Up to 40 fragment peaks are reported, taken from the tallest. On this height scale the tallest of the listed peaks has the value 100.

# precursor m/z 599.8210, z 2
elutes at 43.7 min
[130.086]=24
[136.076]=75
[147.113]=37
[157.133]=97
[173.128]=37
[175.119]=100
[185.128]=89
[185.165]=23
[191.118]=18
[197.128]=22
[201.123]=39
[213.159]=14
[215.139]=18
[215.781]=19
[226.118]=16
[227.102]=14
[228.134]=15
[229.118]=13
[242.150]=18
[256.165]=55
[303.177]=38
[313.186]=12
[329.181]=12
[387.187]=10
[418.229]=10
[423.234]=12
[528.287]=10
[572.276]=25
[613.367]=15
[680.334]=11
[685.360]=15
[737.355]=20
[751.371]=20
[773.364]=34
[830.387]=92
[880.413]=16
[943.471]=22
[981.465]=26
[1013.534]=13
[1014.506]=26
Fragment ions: 147.113: y1, 418.229: y4, 773.364: y7, 387.187: y7^2, 830.387: y8, 943.471: y9, 1014.506: y10, 185.128: b2, 256.165: b3, 130.086: y1-NH3, 201.123: y2-NH3, 329.181: y3-H2O, 157.133: a2, 227.102: int(PE), 242.150: int(AIG)
Assignment: ALAIGPEEAEAK
Estimated probability: 0.99
Could also be: none in contention
Mods: none; Elemental formula: C52H87N13O19; Error: +2.8 ppm; Bonds covered: 6 of 11; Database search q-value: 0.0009; Order not fixed by the main ion series: A1-L2, P6-E8, A9-A11

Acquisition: Proteolysis: trypsin. The instrument was Q Exactive.